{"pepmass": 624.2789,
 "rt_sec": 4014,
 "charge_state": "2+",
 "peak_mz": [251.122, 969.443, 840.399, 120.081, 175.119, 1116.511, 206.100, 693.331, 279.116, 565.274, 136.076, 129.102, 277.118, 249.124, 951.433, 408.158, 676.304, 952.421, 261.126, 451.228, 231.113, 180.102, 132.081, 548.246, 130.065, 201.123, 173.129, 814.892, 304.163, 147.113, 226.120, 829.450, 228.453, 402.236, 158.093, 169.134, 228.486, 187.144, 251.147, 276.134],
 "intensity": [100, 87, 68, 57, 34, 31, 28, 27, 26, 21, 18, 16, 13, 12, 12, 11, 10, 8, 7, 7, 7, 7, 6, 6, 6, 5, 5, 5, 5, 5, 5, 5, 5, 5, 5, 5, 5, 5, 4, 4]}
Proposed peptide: MFEFQNFER
Assignment confidence: very high
Modifications: none
Formula: C57H78N14O16S
Calculated monoisotopic mass: 1246.5441 Da
Bond coverage: 8 of 8
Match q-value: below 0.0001
Organism: Homo sapiens
Neutral mass: 1246.543 Da
Order not fixed by the main ion series: none
What each peak is: {"251.122": "a2", "969.443": "y7", "840.399": "y6", "120.081": "F immonium", "175.119": "y1", "1116.511": "y8", "693.331": "y5", "279.116": "b2", "565.274": "y4", "277.118": "internal FE", "249.124": "internal FE-CO", "951.433": "y7-H2O", "408.158": "b3", "676.304": "y5-NH3", "952.421": "y7-NH3", "451.228": "y3", "548.246": "y4-NH3", "304.163": "y2", "158.093": "y1-NH3", "276.134": "internal FQ"}

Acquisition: Origin (species): Homo sapiens. Sample details: strain: HEK-293T; material: nuclear extract; extract: mNeonGreen-Trap immunoprecipitation. Peptides were produced with trypsin as the protease. Acquisition: HCD on Orbitrap Exploris 480.